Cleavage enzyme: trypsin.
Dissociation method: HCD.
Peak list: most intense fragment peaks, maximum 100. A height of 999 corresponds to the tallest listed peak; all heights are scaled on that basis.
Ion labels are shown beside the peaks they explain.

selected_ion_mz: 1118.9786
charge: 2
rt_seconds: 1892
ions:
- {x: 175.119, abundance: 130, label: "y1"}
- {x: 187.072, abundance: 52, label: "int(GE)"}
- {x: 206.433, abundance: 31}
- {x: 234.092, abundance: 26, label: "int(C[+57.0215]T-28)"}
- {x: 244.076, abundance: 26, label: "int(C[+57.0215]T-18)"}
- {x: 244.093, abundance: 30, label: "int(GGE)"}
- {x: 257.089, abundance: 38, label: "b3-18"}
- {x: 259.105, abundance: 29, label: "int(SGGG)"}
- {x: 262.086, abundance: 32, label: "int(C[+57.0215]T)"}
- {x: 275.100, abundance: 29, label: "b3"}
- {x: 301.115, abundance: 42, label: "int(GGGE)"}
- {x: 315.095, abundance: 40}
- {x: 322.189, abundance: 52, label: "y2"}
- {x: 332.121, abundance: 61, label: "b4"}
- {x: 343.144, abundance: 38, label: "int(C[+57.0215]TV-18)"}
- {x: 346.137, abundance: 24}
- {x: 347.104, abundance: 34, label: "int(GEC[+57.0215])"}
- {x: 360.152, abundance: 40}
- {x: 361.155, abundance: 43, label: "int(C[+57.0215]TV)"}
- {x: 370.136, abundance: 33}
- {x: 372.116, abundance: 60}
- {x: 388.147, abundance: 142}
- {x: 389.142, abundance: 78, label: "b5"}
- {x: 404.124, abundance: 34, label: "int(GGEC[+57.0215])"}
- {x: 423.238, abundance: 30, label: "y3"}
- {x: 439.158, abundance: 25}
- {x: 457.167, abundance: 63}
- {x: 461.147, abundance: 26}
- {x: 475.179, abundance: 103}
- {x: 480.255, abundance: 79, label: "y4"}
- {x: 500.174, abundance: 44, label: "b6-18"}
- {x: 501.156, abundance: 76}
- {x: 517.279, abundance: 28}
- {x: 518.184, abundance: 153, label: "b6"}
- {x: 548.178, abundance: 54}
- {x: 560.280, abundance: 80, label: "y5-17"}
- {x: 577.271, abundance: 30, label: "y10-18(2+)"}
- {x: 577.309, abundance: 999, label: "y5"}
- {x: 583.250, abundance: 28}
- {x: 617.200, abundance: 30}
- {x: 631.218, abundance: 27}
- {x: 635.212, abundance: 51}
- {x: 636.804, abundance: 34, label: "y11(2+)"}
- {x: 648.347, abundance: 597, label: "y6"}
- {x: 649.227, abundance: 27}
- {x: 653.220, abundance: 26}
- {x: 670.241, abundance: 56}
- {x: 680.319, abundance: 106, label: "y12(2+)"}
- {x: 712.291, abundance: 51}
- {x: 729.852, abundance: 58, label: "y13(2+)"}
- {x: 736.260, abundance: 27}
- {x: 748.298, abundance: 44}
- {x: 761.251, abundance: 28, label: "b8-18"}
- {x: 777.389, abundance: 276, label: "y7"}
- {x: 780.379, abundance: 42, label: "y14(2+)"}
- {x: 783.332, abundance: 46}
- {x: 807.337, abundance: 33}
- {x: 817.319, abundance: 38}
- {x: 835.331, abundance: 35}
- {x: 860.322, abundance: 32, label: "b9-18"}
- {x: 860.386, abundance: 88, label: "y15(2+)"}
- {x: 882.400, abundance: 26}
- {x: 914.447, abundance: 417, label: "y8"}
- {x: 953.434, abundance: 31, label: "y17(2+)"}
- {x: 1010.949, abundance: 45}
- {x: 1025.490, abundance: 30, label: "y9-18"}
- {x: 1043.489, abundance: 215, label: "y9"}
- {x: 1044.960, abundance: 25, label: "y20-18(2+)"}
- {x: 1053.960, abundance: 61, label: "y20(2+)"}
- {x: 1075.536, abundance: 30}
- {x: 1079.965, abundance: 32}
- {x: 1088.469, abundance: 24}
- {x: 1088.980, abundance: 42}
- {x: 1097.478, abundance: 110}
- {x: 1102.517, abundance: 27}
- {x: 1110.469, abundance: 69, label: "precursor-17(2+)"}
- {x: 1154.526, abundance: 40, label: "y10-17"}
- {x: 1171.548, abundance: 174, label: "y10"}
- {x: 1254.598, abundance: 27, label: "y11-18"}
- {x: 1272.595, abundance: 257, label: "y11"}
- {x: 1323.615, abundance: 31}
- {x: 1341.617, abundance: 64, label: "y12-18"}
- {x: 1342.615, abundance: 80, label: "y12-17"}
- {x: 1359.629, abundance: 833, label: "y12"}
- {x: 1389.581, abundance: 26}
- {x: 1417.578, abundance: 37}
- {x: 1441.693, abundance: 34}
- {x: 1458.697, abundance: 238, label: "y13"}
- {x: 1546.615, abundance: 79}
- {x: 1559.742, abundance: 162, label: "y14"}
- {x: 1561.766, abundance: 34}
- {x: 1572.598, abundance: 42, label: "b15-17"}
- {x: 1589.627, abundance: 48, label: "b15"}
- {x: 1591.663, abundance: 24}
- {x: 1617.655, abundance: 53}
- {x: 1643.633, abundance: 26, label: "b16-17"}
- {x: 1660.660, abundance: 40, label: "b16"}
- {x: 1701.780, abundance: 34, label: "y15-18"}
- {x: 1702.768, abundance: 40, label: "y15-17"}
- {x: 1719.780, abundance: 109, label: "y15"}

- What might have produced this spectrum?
  [+43.0058]-SSGGGEC[+57.0215]TVSTQEHEAPGTFR
Assignment confidence: 99%

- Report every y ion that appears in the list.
  y1, y2, y3, y4, y5, y6, y7, y8, y9, y10, y11, y12, y13, y14, y15, y17 and y20.

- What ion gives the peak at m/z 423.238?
  mz=423.238; ion=y3; description=the last 3 residues (TFR), charge 1+

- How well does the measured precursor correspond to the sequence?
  -1.1 ppm, based on a calculated m/z of 1118.9798.